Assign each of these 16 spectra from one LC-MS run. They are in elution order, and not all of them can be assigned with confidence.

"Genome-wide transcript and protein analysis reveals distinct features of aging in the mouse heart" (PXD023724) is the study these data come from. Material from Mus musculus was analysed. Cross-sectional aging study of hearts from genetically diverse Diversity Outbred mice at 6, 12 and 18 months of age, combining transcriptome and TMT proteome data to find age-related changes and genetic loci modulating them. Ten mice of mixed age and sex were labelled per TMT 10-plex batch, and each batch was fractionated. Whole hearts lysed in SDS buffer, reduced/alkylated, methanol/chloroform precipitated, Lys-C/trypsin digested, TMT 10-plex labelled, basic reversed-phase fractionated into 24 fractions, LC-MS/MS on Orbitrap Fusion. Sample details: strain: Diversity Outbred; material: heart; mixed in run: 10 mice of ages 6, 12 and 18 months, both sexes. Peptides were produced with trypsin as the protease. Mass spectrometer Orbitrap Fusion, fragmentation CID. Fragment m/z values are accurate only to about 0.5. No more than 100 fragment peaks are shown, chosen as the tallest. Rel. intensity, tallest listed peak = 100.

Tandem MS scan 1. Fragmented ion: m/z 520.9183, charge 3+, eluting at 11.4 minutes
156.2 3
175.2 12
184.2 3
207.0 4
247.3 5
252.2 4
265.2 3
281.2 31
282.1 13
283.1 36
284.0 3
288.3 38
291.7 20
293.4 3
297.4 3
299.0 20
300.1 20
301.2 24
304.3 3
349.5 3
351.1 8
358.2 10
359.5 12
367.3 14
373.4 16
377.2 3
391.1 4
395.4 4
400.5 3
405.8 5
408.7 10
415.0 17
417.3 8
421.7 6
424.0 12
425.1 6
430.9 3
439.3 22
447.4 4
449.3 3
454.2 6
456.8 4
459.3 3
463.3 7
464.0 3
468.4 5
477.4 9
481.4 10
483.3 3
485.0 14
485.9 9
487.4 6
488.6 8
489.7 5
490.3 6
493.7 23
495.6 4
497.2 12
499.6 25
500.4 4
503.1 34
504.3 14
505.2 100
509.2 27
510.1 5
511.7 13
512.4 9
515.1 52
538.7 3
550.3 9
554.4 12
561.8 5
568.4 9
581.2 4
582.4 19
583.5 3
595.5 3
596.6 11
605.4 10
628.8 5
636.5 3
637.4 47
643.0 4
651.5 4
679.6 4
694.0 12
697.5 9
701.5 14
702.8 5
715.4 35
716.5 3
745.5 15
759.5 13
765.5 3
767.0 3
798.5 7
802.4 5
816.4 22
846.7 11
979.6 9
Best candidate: [TMT6plex]-HTNYN[Deamidated]M[Oxidation]EHIR
Match confidence: 99%
Peaks accounted for: y1 +R (175.2) | y2 +I (288.3) | y4 +EH (554.4) | y5 +M[Oxidation] (701.5) | y5(2+) (351.1) | y6 +N[Deamidated] (816.4) | y6(2+) (408.7) | y7 +Y (979.6) | y7(2+) (490.3) | b1 +[TMT6plex]-H (367.3) | b2 +T (468.4) | b3 +N (582.4) | b3(2+) (291.7) | b4 +Y (745.5) | b4(2+) (373.4) | b5(2+) +N[Deamidated] (430.9) | b8(2+) +M[Oxidation]EH (637.4) | b9(2+) +I (694.0) | precursor-H2O(3+) (515.1) | b3+i (583.5)

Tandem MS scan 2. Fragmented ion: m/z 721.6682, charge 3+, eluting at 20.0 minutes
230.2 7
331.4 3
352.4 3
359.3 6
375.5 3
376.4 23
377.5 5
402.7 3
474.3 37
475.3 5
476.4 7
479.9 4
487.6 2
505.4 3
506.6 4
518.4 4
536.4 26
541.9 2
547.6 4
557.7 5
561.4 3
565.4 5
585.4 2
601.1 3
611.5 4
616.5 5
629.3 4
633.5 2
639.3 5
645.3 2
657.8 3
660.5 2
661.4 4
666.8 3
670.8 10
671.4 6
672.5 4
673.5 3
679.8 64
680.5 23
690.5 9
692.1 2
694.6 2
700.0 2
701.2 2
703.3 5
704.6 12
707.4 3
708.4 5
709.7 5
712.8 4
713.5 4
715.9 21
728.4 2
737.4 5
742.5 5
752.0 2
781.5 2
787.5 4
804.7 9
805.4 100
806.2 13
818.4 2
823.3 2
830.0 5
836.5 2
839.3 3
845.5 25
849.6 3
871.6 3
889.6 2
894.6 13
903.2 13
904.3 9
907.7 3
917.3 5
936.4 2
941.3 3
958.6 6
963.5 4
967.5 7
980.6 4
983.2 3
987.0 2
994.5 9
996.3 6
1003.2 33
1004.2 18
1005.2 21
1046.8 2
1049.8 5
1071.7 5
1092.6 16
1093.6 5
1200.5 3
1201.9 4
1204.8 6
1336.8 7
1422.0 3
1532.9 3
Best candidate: no peptide assigned

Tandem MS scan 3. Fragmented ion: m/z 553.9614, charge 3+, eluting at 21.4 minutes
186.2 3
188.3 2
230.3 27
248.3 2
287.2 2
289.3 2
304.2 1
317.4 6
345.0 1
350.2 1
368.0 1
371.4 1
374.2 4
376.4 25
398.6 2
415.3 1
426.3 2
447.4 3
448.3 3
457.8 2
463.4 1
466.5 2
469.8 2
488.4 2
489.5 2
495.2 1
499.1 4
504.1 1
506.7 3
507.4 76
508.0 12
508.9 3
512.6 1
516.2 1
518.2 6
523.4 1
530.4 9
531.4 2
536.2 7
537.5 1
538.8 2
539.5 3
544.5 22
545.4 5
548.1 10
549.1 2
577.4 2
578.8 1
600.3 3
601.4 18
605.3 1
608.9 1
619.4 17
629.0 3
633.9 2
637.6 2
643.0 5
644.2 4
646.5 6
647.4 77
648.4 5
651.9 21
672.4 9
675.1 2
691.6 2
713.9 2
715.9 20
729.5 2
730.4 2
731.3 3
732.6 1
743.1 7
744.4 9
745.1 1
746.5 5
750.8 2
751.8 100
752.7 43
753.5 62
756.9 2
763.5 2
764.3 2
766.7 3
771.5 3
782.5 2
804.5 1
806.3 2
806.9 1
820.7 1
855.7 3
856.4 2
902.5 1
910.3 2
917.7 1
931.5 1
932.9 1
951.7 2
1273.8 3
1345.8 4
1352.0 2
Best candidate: unknown

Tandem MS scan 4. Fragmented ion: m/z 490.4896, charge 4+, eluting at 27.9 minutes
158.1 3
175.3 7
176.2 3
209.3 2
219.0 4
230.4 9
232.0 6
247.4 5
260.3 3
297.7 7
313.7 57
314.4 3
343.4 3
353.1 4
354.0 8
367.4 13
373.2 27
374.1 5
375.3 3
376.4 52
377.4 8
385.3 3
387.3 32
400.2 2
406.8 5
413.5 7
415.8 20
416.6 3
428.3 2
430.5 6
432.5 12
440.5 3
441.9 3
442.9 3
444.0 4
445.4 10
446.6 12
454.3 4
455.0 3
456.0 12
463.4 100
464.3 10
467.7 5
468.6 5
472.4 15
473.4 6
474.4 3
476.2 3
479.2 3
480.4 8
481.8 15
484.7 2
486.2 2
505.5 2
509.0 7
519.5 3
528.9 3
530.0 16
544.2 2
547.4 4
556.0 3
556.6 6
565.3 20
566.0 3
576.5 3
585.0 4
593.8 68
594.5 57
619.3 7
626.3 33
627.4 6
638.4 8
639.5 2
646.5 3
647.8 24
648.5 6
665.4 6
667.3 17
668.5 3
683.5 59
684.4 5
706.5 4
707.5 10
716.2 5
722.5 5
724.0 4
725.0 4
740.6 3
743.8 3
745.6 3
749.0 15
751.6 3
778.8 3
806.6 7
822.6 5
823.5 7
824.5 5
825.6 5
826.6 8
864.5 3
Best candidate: no peptide assigned

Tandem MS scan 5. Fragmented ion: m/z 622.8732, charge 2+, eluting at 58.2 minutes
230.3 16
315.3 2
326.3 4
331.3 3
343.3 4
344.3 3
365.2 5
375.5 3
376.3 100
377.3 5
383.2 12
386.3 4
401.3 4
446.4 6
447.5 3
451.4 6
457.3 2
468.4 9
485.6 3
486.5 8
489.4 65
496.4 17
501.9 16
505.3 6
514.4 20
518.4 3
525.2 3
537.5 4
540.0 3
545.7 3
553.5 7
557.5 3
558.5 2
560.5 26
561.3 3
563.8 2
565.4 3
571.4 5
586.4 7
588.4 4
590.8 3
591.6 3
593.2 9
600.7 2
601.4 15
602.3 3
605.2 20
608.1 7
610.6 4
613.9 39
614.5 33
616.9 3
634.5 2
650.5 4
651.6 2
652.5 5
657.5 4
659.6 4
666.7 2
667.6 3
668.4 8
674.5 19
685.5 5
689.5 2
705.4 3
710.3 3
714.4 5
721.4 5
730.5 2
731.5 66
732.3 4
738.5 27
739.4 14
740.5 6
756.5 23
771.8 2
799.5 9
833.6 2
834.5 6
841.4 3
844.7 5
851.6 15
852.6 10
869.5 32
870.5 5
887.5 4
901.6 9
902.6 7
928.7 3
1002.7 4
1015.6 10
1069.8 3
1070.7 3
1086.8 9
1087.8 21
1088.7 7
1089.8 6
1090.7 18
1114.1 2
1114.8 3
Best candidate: ELTGLGNALK[TMT6plex]
Match confidence: 99%
Peaks accounted for: y1 +K[TMT6plex] (376.3) | y2 +L (489.4) | y3 +A (560.5) | y4 +N (674.5) | y5 +G (731.5) | y7 +GL (901.6) | y8 +T (1002.7) | y8(2+) (501.9) | b4 (401.3) | b5 +L (514.4) | b6 +G (571.4) | b7 +N (685.5) | b8 +A (756.5) | b9 +L (869.5) | b3-H2O (326.3) | b4-H2O (383.2) | b5-H2O (496.4) | b7-NH3 (668.4) | b8-H2O (738.5) | b9-H2O (851.6) | precursor-H2O(2+) (613.9) | y1+i (377.3) | b9-H2O+i (852.6) | b9+i (870.5)

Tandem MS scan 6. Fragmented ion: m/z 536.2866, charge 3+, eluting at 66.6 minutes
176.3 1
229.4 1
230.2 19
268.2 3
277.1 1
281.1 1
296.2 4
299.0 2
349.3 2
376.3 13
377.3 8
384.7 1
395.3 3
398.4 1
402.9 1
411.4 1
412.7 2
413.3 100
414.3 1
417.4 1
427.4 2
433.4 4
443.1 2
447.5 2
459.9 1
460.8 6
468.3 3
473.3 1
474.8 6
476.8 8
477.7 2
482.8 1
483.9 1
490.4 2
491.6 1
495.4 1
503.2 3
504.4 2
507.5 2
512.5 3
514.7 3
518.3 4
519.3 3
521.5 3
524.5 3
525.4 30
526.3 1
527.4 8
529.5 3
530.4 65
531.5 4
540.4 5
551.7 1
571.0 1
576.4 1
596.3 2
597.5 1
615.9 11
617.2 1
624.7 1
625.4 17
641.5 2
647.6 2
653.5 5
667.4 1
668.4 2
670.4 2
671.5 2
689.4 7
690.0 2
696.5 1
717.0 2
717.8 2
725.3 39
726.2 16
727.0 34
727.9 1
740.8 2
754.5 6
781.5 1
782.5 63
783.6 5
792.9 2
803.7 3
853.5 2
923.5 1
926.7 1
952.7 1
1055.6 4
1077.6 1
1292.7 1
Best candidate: [TMT6plex]-FYIEGSEPGK[TMT6plex], carrying a sodium ion in place of a proton (+21.982 Da) at an undetermined site
Match confidence: 90%
Peaks accounted for: y1 +K[TMT6plex] (376.3) | y2 +G (433.4) | y3 +P (530.4) | y6(2+) +GSE[Cation:Na] (413.3) | y9(2+) +YIE (615.9) | b2 +[TMT6plex]-FY (540.4) | b3 +I (653.5) | b4 +E (782.5) | y8-H2O(2+) (525.4) | a1 (349.3) | a3 (625.4) | a4 (754.5) | y3+i (531.5) | b4+i (783.6)

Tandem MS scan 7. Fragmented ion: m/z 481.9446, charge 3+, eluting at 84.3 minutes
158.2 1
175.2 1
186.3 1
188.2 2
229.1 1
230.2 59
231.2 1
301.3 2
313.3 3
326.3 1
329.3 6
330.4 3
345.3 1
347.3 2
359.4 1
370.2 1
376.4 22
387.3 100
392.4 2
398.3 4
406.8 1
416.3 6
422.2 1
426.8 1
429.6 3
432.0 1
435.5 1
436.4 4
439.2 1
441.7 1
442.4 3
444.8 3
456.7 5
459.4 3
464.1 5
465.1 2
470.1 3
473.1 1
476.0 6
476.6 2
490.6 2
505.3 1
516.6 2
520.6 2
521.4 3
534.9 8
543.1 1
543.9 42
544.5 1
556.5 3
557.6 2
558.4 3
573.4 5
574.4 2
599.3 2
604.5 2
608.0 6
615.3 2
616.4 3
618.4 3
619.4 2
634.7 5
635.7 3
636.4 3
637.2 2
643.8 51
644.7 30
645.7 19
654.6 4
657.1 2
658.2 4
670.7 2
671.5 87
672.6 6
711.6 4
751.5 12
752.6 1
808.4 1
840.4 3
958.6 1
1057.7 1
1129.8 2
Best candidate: [TMT6plex]-VINDFVEK[TMT6plex], carrying a sodium ion in place of a proton (+21.982 Da) at an undetermined site
Match confidence: 40%
Peaks accounted for: y1 +K[TMT6plex] (376.4) | y4 +FVE (751.5) | y5(2+) +D[Cation:Na] (444.8) | y7(2+) +IN (558.4) | b1 +[TMT6plex]-V (329.3) | b2 +I (442.4) | b3 +N (556.5) | b4(2+) +D[Cation:Na] (347.3) | b5 +F (840.4) | b7(2+) +VE (534.9) | a1 (301.3) | y4+i (752.6)

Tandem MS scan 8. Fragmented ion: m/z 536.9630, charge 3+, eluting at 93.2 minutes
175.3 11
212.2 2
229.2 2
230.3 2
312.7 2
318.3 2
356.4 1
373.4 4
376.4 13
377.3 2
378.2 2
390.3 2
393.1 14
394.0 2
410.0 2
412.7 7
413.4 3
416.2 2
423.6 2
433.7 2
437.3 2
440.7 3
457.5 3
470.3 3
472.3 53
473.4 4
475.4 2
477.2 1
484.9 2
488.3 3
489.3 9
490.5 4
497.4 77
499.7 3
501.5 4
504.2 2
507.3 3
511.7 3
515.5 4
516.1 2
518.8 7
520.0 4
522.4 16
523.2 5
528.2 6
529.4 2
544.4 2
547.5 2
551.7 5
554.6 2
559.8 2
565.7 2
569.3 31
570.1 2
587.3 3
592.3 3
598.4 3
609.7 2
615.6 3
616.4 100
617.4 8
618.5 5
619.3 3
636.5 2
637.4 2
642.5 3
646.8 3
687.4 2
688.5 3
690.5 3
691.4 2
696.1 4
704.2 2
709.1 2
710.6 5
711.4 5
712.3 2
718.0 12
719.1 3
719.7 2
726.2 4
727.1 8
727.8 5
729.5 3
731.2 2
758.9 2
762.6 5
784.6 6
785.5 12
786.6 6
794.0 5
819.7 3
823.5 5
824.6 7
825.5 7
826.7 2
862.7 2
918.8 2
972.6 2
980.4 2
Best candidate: [TMT6plex]-SLADLTAVDVPTR, carrying a sodium ion in place of a proton (+21.982 Da) at an undetermined site
Match confidence: 90%
Peaks accounted for: y1 +R (175.3) | y3 +PT (373.4) | y4 +V (472.3) | y7(2+) +AVD[Cation:Na] (390.3) | y9(2+) +LT (497.4) | b4 (616.4) | b5 +L (729.5) | b9(2+) (569.3) | b12(2+) +VPT (718.0) | b4-H2O (598.4) | b4+i (617.4)

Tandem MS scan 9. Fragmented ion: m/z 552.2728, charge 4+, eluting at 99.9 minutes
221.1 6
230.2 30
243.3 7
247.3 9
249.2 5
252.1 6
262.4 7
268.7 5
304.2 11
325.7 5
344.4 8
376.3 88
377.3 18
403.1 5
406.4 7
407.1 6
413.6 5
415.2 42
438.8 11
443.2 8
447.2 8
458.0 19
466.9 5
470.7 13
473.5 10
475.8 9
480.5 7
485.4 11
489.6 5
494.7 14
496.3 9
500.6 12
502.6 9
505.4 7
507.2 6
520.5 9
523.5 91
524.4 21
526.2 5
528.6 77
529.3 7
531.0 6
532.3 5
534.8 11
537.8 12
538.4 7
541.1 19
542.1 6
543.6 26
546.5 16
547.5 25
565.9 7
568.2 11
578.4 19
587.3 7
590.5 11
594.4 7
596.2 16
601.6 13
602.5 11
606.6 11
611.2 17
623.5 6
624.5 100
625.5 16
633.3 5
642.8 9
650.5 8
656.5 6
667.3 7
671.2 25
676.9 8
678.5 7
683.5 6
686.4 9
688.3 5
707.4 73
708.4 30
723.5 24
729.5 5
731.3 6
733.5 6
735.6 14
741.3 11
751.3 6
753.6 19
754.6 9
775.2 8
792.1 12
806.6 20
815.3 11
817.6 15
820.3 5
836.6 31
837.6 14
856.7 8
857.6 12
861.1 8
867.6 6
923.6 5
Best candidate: [TMT6plex]-NAYEESLEHLETFK[TMT6plex] and a calcium ion in place of two protons (+37.947 Da), position not fixed by the fragments
Match confidence: 90%
Peaks accounted for: y1 +K[TMT6plex] (376.3) | y2 +F (523.5) | y3 +T (624.5) | y4 +E (753.6) | b1 +[TMT6plex]-N (344.4) | b2 +A (415.2) | b3 +Y (578.4) | b4 +E (707.4) | b5 +E (836.6) | b11(2+) (792.1) | y2-H2O (505.4) | y1+i (377.3) | y2+i (524.4) | y3+i (625.5) | b4+i (708.4) | y4+i (754.6) | b5+i (837.6)

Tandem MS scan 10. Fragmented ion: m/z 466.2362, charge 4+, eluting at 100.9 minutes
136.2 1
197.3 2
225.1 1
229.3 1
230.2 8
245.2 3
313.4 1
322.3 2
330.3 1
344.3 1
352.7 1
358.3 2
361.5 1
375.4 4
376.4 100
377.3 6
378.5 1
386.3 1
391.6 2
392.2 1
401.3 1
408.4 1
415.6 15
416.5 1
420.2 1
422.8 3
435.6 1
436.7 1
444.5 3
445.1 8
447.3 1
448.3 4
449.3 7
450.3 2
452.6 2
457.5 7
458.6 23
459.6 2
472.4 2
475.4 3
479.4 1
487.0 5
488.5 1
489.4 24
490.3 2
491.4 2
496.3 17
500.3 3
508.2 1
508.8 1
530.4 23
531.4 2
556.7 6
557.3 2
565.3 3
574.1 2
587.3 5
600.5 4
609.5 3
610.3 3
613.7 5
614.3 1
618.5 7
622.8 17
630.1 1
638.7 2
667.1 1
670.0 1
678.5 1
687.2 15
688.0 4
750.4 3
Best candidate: [TMT6plex]-NADGYIDLDELK[TMT6plex] + a calcium ion in place of two protons (+37.947 Da) (site open)
Match confidence: 90%
Peaks accounted for: y1 +K[TMT6plex] (376.4) | y2 +L (489.4) | y2(2+) (245.2) | y3 +E (618.5) | b3 +[TMT6plex]-NAD (530.4) | b4 +G (587.3) | b5 +Y (750.4) | b9(2+) (622.8) | b10(2+) +E (687.2) | y2-NH3 (472.4) | y3-H2O (600.5) | y1+i (377.3) | y2+i (490.3) | b3+i (531.4)

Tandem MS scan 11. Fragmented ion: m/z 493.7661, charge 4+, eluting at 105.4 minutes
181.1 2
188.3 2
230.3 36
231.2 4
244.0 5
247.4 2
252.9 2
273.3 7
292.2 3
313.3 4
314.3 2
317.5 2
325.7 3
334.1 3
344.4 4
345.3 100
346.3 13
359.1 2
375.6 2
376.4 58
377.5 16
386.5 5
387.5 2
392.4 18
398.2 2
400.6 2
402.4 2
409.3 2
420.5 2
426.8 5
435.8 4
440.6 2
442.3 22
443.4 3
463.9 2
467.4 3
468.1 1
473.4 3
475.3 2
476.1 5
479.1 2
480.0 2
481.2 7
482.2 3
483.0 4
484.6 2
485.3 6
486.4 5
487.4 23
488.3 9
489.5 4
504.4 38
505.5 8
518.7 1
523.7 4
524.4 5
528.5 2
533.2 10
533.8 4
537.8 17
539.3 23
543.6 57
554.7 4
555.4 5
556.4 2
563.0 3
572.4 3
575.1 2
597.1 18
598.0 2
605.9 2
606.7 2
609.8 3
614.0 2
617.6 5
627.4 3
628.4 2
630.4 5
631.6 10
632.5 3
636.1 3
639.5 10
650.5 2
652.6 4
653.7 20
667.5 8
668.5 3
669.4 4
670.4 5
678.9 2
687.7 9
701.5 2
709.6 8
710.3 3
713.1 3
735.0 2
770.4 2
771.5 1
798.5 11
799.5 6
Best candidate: [TMT6plex]-DPLNETVVGLYQK[TMT6plex], carrying a calcium ion in place of two protons (+37.947 Da) at an undetermined site
Match confidence: 90%
Peaks accounted for: y1 +K[TMT6plex] (376.4) | y2 +Q (504.4) | y3 +Y (667.5) | y10(2+) (709.6) | b1 +[TMT6plex]-D (345.3) | b2 +P (442.3) | b3 +L (555.4) | b4 +N (669.4) | b9(2+) (597.1) | b10(2+) +L (653.7) | y2-NH3 (487.4) | y1+i (377.5) | b2+i (443.4) | y2-NH3+i (488.3) | y2+i (505.5) | b3+i (556.4) | y3+i (668.5)

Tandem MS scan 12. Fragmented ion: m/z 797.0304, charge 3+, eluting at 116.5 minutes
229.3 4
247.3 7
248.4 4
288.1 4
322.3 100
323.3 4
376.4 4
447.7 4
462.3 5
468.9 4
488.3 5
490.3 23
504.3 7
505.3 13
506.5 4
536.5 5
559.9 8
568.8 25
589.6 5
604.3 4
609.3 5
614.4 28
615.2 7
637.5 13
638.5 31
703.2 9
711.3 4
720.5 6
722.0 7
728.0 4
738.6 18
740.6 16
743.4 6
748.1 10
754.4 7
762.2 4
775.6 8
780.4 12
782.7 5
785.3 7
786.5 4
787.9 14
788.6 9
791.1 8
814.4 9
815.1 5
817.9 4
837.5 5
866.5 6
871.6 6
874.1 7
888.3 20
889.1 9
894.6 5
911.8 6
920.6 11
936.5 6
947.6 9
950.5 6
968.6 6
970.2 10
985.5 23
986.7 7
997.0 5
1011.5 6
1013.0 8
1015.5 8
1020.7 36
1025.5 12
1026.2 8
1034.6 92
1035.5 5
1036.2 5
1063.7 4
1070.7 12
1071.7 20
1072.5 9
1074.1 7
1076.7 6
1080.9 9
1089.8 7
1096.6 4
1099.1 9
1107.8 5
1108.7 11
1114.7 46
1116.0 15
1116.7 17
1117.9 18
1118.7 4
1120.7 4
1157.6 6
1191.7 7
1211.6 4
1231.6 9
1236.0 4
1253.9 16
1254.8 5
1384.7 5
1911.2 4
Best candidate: [TMT6plex]-MEFTVTSLDENQEYEFR + a sodium ion in place of a proton (+21.982 Da) (site open)
Match confidence: 90%
Peaks accounted for: y2 +FR (322.3) | y4 +YE (614.4) | y5 +E (743.4) | y6 +Q (871.6) | y7 +N (985.5) | y8(2+) +E[Cation:Na] (568.8) | y15(2+) (950.5) | b2 +[TMT6plex]-ME (490.3) | b3 +F (637.5) | b4 +T (738.6) | b5 +V (837.5) | b9 (1253.9) | b10(2+) +E[Cation:Na] (703.2) | b13(2+) +NQE (888.3) | b14(2+) +Y (970.2) | b15(2+) +E (1034.6) | b4-H2O (720.5) | b6-H2O (920.6) | b8-H2O (1120.7) | b16-H2O(2+) (1099.1) | a2 (462.3) | a3 (609.3) | b7 or b15-H2O(2+) (1025.5) | y4+i (615.2) | b9+i (1254.8)

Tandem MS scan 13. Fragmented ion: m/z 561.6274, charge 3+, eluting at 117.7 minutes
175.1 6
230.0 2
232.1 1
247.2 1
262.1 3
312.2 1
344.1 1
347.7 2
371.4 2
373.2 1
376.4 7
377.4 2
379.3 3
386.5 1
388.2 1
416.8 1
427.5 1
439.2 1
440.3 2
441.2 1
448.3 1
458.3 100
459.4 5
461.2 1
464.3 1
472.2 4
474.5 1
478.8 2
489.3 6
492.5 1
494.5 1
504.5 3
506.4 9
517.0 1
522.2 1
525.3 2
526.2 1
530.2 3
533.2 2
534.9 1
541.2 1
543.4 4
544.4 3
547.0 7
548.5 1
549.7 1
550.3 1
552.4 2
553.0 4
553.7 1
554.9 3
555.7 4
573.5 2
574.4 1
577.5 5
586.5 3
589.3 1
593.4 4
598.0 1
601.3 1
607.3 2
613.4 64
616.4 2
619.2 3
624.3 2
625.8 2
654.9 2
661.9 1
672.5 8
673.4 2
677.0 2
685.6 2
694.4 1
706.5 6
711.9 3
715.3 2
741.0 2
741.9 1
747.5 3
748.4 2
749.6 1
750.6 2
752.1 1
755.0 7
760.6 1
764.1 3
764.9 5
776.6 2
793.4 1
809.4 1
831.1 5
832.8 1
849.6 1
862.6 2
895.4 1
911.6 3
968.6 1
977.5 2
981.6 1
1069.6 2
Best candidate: [TMT6plex]-TYVLPADVDPWR + a sodium ion in place of a proton (+21.982 Da) (site open)
Match confidence: 90%
Peaks accounted for: y1 +R (175.1) | y3 +PW (458.3) | y5 +VD (672.5) | y8(2+) +PAD[Cation:Na] (489.3) | b3 +[TMT6plex]-TYV (593.4) | b4 +L (706.5) | b7(2+) +PAD[Cation:Na] (506.4) | b9(2+) +VD (613.4) | b11(2+) +PW (755.0) | y3-H2O (440.3) | y3+i (459.4) | y5+i (673.4)

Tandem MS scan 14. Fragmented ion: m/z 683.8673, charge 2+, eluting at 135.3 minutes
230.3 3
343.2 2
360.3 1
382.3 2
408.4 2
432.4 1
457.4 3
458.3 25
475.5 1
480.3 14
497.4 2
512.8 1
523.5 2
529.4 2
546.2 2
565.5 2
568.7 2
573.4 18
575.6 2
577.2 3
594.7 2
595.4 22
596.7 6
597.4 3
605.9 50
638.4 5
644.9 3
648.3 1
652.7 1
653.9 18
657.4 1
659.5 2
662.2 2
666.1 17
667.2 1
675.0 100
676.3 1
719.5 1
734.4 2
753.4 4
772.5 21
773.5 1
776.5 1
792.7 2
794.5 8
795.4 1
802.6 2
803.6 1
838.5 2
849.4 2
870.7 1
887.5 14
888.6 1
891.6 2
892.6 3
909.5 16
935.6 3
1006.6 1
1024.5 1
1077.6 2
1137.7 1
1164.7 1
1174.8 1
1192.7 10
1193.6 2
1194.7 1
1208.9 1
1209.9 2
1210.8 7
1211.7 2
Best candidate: [TMT6plex]-LDDLINWAR with a sodium ion in place of a proton (+21.982 Da); the site is not settled
Match confidence: 90%
Peaks accounted for: y5 (659.5) | y6 +L (772.5) | y7 +D[Cation:Na] (909.5) | b2 +[TMT6plex]-LD (458.3) | b3 +D[Cation:Na] (595.4) | b6 +LIN (935.6) | b8 +WA (1192.7) | y7-H2O (891.6) | y7-NH3 (892.6) | precursor-H2O(2+) (675.0) | y6+i (773.5) | b8+i (1193.6)

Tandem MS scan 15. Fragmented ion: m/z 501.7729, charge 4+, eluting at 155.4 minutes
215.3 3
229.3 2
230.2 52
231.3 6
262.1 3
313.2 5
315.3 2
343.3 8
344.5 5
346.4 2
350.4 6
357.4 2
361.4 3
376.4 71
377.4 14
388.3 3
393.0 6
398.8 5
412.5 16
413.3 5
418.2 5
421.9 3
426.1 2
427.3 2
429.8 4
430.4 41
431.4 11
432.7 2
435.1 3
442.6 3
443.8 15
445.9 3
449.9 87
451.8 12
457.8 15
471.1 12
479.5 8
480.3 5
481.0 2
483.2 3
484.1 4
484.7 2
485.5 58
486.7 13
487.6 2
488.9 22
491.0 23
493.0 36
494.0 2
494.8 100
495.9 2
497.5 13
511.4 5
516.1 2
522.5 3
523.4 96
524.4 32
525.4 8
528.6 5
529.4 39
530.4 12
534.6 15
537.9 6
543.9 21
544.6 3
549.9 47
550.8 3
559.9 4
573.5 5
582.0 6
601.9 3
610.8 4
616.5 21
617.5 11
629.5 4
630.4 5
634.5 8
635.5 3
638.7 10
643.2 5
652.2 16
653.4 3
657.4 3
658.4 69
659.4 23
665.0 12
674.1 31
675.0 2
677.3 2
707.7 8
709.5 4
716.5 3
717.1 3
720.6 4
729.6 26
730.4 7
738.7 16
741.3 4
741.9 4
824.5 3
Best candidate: no confident match

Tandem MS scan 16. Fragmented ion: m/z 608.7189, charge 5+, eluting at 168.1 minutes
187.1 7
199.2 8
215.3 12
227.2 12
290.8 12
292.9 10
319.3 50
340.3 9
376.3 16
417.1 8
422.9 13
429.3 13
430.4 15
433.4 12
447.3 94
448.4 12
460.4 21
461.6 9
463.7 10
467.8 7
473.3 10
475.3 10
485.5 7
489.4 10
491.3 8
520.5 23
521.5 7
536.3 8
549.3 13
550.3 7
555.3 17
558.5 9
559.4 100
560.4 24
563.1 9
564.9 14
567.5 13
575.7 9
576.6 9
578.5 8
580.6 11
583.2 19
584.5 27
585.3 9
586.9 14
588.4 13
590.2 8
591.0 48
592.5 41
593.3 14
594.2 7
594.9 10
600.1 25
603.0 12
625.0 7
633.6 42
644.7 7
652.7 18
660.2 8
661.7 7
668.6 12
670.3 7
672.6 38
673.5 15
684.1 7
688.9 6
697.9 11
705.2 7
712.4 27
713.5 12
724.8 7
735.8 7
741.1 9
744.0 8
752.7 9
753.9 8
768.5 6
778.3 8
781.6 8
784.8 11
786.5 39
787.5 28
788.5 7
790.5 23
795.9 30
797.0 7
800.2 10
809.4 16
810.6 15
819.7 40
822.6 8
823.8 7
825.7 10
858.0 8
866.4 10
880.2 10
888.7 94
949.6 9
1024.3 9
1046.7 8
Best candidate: [TMT6plex]-TEVLNYTTIPVYLPEITIGAHQGSR plus a calcium ion in place of two protons (+37.947 Da), site not determined
Match confidence: 90%
Peaks accounted for: y3 +GSR (319.3) | y4 +Q (447.3) | y5 +H (584.5) | y5(2+) (292.9) | y7 +GA (712.4) | y10(2+) +ITI (520.5) | y16(2+) (888.7) | b2 +[TMT6plex]-TE (460.4) | b3 +V (559.4) | b4 +L (672.6) | b5 +N (786.5) | b6 +Y (949.6) | y4-H2O (429.3) | b5-H2O (768.5) | y14(2+) or y21(3+) (790.5) | y4+i (448.4) | b3+i (560.4) | y5+i (585.3) | b4+i (673.5) | y7+i (713.5)